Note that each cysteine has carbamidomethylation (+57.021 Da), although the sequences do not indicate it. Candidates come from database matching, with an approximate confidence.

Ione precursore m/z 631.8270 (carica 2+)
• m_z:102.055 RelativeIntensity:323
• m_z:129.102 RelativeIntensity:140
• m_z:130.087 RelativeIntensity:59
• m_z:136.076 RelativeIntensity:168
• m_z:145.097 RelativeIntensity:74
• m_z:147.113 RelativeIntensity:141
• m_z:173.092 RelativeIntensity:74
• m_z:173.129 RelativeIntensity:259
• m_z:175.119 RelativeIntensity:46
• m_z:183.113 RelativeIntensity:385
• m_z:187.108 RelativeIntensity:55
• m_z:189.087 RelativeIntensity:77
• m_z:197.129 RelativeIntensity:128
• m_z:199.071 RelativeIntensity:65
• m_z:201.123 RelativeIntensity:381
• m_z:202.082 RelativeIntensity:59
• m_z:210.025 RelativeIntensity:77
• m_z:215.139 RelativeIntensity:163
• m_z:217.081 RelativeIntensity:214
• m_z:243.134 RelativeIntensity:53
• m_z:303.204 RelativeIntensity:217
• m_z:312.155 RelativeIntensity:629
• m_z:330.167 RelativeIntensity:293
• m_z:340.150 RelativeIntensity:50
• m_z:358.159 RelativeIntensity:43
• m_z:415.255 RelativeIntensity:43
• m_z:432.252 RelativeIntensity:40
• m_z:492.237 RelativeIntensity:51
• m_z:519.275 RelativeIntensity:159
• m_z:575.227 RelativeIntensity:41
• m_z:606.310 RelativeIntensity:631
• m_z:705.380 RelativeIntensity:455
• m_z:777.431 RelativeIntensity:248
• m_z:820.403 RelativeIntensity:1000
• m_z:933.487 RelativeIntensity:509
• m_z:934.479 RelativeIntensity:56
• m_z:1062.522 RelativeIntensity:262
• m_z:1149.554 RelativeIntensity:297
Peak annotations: 147.113: y1; 303.204: y3; 432.252: y4; 519.275: y5; 606.310: y6; 705.380: y7; 820.403: y8; 933.487: y9; 1062.522: y10; 1149.554: y11; 201.123: b2; 330.167: b3; 129.102: y1-H2O; 130.087: y1-NH3; 183.113: b2-H2O; 312.155: b3-H2O; 173.129: a2; 187.108: int(VS); 189.087: int(SE-CO); 199.071: int(SE-H2O); 215.139: int(EI-CO); 217.081: int(SE); 243.134: int(EI); 340.150: int(EID-H2O); 358.159: int(EID); 102.055: imm E
Best candidate: LSEIDVSSEGVK
Probability: 0.99
Close rivals: none in contention
Modified residues: none
Mass error: -0.6 ppm
Bond coverage: 10 of 11
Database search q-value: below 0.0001
Protein: EF-hand domain-containing protein D2 (EFHD2, Q96C19)
Protein positions: 177-188
Precursor neutral mass: 1261.639 Da
Residues the ladder does not order: G10-V11

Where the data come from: The sample comes from Homo sapiens. Sample conditions: strain: U2OS; material: cells. The protease here was trypsin. The instrument was Q Exactive.